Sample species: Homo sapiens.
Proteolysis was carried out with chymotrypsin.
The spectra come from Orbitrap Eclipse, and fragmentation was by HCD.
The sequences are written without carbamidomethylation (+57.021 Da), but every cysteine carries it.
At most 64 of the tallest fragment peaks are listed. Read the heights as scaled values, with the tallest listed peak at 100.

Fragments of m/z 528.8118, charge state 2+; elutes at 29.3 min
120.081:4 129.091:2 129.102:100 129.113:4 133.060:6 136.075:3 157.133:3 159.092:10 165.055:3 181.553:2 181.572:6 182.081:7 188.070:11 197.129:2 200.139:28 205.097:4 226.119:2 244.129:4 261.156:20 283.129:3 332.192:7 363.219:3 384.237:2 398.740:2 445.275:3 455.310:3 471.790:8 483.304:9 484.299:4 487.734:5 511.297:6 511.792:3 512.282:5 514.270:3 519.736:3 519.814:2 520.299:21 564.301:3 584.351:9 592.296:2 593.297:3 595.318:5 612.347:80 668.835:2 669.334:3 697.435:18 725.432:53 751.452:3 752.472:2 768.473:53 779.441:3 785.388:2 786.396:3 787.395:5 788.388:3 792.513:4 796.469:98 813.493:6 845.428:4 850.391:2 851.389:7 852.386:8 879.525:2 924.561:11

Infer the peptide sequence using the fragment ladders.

The neutral mass is 1055.609 Da for the 2+ precursor at m/z 528.8118.

y ions in order from the C-terminus, measured from water plus a proton (19.018):
y1 133.060: +114.042 = N
y2 261.156: +128.096 = K
y3 332.192: +71.036 = A
y4 445.275: +113.083 = L/I
Last y ion to MH+: 611.34 = a stretch of undetermined residues

b series, N-terminal end first, starting from the mass of a proton (1.007):
b(n) 384.237: +383.230 = a stretch of undetermined residues
b(n) 483.304: +99.067 = V
b(n) 612.347: +129.043 = E
b(n) 725.432: +113.085 = L/I
b(n) 796.469: +71.037 = A
b(n) 924.561: +128.092 = K
Delta (MH+ - H2O - last b): 114.04 = N

Putting the steps together: {383.230}VELAKN. This is not a full sequence. Any L could be I.

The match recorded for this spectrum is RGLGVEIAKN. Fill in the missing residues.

Gap 383.230 -> RGLG (383.228)
Calculated mass 1055.609 Da; observed 1055.609 Da.

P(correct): 0.98
Peak labels: 133.060: y_1, 261.156: y_2, 332.192: y_3, 445.275: y_4, 384.237: b_4, 483.304: b_5, 612.347: b_6, 725.432: b_7, 363.219: b_7(2+), 796.469: b_8, 398.740: b_8(2+), 924.561: b_9, 244.129: y_2-NH3, 595.318: b_6-NH3, 779.441: b_8-NH3, 129.113: a_1, 455.310: a_5, 584.351: a_6, 697.435: a_7, 768.473: a_8, 520.299: p-NH3(2+), 200.139: int AK